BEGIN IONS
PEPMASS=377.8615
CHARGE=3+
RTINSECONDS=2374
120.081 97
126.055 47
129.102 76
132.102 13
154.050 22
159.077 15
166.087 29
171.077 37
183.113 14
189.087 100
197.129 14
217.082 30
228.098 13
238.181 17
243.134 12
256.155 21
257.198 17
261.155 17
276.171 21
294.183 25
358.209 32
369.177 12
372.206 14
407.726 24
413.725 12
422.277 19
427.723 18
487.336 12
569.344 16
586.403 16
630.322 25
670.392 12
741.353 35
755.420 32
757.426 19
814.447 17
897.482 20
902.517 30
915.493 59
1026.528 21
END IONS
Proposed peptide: SETGSTFKKF (0.99)
Mods: none; Calculated mass: 1130.5608 Da; Share of listed intensity explained: 50%; Cleavages seen: 8 of 9; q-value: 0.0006; Precursor neutral mass: 1130.563 Da; Order taken from the database: S1-E2
Peaks accounted for: 120.081 [imm F], 159.077 [internal TG], 166.087 [y1], 189.087 [a2], 217.082 [b2], 257.198 [internal KK], 276.171 [y2-H2O], 294.183 [y2], 407.726 [y7++], 422.277 [y3], 569.344 [y4], 670.392 [y5], 757.426 [y6], 814.447 [y7], 897.482 [y8-H2O], 915.493 [y8], 1026.528 [y9-H2O]

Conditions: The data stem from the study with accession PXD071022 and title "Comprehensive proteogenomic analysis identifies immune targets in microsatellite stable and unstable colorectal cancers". Organism(s): Homo sapiens. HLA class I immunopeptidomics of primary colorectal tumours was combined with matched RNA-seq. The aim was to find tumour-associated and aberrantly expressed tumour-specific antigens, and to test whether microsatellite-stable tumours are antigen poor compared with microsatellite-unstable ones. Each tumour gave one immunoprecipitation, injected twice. Conditions of this sample: material: primary tumor tissue (colon); clinical group: colorectal adenocarcinoma; extract: HLA class I peptides (W6/32 immunoprecipitation). The spectra come from peptides that were not subjected to protease digestion. Spectra from Orbitrap Ascend.